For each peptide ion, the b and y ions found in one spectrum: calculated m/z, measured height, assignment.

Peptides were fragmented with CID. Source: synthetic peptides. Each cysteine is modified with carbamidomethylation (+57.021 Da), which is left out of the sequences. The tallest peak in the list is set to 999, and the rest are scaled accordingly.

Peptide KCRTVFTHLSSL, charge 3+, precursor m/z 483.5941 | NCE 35
add_peak(219.134, 268) <y(2)>
add_peak(306.166, 75) <y(3)>
add_peak(323.179, 30) <b(5) 2+>
add_peak(396.713, 30) <b(6) 2+>
add_peak(419.250, 119) <y(4)>
add_peak(445.234, 15) <b(3)>
add_peak(447.237, 30) <b(7) 2+>
add_peak(452.250, 15) <y(8) 2+>
add_peak(502.774, 30) <y(9) 2+>
add_peak(515.766, 716) <b(8) 2+>
add_peak(556.309, 15) <y(5)>
add_peak(572.308, 999) <b(9) 2+>
add_peak(615.824, 686) <b(10) 2+>
add_peak(645.350, 30) <b(5)>
add_peak(659.340, 805) <b(11) 2+>
add_peak(660.840, 418) <y(11) 2+>
add_peak(804.425, 30) <y(7)>

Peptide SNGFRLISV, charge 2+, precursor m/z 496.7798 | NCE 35
add_peak(202.082, 97) <b(2)>
add_peak(205.118, 646) <y(2)>
add_peak(259.104, 24) <b(3)>
add_peak(318.202, 37) <y(3)>
add_peak(394.724, 49) <b(7) 2+>
add_peak(396.242, 24) <y(7) 2+>
add_peak(406.172, 24) <b(4)>
add_peak(431.286, 37) <y(4)>
add_peak(438.240, 195) <b(8) 2+>
add_peak(453.264, 24) <y(8) 2+>
add_peak(562.273, 37) <b(5)>
add_peak(587.388, 85) <y(5)>
add_peak(675.357, 73) <b(6)>
add_peak(734.456, 49) <y(6)>
add_peak(788.441, 999) <b(7)>
add_peak(791.477, 256) <y(7)>
add_peak(875.473, 110) <b(8)>

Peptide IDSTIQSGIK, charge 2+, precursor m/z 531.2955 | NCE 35
add_peak(229.118, 400) <b(2)>
add_peak(260.197, 30) <y(2)>
add_peak(316.150, 80) <b(3)>
add_peak(317.218, 70) <y(3)>
add_peak(373.724, 20) <y(7) 2+>
add_peak(404.250, 220) <y(4)>
add_peak(417.198, 160) <b(4)>
add_peak(474.753, 40) <y(9) 2+>
add_peak(645.393, 390) <y(6)>
add_peak(658.341, 70) <b(6)>
add_peak(745.373, 20) <b(7)>
add_peak(746.441, 180) <y(7)>
add_peak(802.394, 40) <b(8)>
add_peak(833.473, 999) <y(8)>
add_peak(915.478, 120) <b(9)>
add_peak(948.500, 170) <y(9)>

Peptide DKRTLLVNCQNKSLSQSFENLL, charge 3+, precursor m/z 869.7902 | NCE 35
add_peak(614.362, 20) <b(5)>
add_peak(727.446, 30) <b(6)>
add_peak(735.896, 20) <b(12) 2+>
add_peak(754.391, 10) <y(13) 2+>
add_peak(779.412, 30) <b(13) 2+>
add_peak(826.515, 999) <b(7)>
add_peak(835.954, 110) <b(14) 2+>
add_peak(850.430, 10) <y(7)>
add_peak(879.470, 20) <b(15) 2+>
add_peak(937.463, 20) <y(8)>
add_peak(940.557, 10) <b(8)>
add_peak(943.499, 130) <b(16) 2+>
add_peak(987.015, 60) <b(17) 2+>
add_peak(1060.549, 100) <b(18) 2+>
add_peak(1125.071, 150) <b(19) 2+>
add_peak(1182.092, 160) <b(20) 2+>
add_peak(1238.634, 20) <b(21) 2+>

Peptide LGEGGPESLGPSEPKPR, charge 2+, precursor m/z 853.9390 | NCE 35
add_peak(272.172, 80) <y(2)>
add_peak(400.267, 10) <y(3)>
add_peak(497.319, 719) <y(4)>
add_peak(511.251, 20) <b(6)>
add_peak(534.296, 30) <y(10) 2+>
add_peak(598.817, 10) <y(11) 2+>
add_peak(626.362, 60) <y(5)>
add_peak(640.294, 60) <b(7)>
add_peak(647.344, 240) <y(12) 2+>
add_peak(675.854, 180) <y(13) 2+>
add_peak(704.365, 629) <y(14) 2+>
add_peak(713.394, 30) <y(6)>
add_peak(727.326, 40) <b(8)>
add_peak(766.883, 10) <b(16) 2+>
add_peak(768.886, 220) <y(15) 2+>
add_peak(797.397, 200) <y(16) 2+>
add_peak(810.447, 539) <y(7)>
add_peak(840.410, 80) <b(9)>
add_peak(867.468, 999) <y(8)>
add_peak(897.431, 50) <b(10)>
add_peak(980.552, 290) <y(9)>
add_peak(1067.584, 400) <y(10)>
add_peak(1081.516, 10) <b(12)>
add_peak(1196.627, 30) <y(11)>
add_peak(1210.559, 200) <b(13)>
add_peak(1293.680, 140) <y(12)>
add_peak(1350.701, 20) <y(13)>
add_peak(1407.723, 30) <y(14)>
add_peak(1435.706, 60) <b(15)>
add_peak(1532.759, 20) <b(16)>

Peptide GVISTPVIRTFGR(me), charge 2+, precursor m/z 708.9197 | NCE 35
add_peak(246.156, 20) <y(2)>
add_peak(270.181, 80) <b(3)>
add_peak(357.213, 50) <b(4)>
add_peak(382.232, 40) <y(6) 2+>
add_peak(393.224, 60) <y(3)>
add_peak(431.767, 10) <y(7) 2+>
add_peak(458.261, 40) <b(5)>
add_peak(462.287, 20) <b(9) 2+>
add_peak(480.293, 380) <y(8) 2+>
add_peak(494.272, 170) <y(4)>
add_peak(530.817, 170) <y(9) 2+>
add_peak(555.314, 10) <b(6)>
add_peak(574.333, 200) <y(10) 2+>
add_peak(586.345, 10) <b(11) 2+>
add_peak(614.856, 40) <b(12) 2+>
add_peak(630.875, 190) <y(11) 2+>
add_peak(650.373, 80) <y(5)>
add_peak(654.382, 30) <b(7)>
add_peak(680.409, 999) <y(12) 2+>
add_peak(763.457, 30) <y(6)>
add_peak(767.466, 10) <b(8)>
add_peak(862.526, 40) <y(7)>
add_peak(923.567, 80) <b(9)>
add_peak(959.578, 290) <y(8)>
add_peak(1024.615, 50) <b(10)>
add_peak(1060.626, 40) <y(9)>
add_peak(1147.658, 60) <y(10)>
add_peak(1171.683, 40) <b(11)>
add_peak(1228.705, 270) <b(12)>
add_peak(1260.742, 10) <y(11)>